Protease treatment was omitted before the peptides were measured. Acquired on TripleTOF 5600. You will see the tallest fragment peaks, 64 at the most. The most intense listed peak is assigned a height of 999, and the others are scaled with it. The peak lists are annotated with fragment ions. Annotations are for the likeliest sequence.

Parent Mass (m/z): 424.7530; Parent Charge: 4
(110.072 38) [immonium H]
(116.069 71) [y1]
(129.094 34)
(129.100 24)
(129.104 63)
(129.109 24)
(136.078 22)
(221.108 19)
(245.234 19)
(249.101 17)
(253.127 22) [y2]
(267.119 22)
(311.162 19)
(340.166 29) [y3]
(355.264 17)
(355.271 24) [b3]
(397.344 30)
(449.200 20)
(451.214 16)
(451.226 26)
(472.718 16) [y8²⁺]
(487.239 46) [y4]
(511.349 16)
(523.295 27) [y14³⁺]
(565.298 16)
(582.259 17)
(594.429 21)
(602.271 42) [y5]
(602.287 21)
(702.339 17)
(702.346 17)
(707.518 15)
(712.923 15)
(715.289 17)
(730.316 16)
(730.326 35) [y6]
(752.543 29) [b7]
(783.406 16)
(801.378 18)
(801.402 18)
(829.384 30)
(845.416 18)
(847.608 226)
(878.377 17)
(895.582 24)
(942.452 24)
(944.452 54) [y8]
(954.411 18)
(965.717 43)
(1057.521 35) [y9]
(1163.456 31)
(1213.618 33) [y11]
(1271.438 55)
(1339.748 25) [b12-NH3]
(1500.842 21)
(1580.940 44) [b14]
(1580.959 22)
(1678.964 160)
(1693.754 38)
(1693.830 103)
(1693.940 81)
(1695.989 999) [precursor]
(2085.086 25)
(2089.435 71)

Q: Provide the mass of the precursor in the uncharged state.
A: 1694.983 Da; that is (m/z − 1.00728) times 4.

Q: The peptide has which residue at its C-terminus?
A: Residue: proline (P).

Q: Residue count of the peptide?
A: Peptide length = 15 residues.

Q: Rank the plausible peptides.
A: KLIKGVIVDKDFSHP
How sure: 99%
Other contenders: none in contention